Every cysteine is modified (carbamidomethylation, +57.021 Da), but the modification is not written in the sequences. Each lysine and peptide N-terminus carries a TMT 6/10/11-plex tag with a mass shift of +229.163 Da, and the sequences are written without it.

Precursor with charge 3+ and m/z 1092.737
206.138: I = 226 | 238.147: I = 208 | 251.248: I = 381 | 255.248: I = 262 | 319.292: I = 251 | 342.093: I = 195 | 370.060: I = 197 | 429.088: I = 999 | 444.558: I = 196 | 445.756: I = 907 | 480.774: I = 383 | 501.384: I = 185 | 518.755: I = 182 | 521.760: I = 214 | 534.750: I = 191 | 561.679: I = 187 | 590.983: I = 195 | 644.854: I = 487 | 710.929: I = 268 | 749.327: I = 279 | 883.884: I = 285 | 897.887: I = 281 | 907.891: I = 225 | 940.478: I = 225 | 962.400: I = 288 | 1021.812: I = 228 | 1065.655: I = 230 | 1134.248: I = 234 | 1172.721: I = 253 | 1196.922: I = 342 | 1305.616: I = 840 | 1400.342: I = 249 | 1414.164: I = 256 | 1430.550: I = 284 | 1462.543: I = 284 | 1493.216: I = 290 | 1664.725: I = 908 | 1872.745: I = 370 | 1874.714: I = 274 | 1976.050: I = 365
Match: KEEDDDDEDDEEEEEEDDDEDDD
Posterior probability: 0.60
Neutral mass: 3275.189 Da
Labelled peaks: 480.774 b4²⁺, 1305.616 b7, 1664.725 b10

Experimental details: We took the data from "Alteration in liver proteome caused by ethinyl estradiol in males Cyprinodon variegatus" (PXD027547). Organism(s): Cyprinodon variegatus. The sample: run type: fraction series; material: liver; sex: male; TMT mix: 5 ethinyl estradiol 100 ng/L pools and 5 solvent control (DMSO) pools; time: 7 days exposure. Protease used: trypsin. These spectra were measured on LTQ Orbitrap Elite.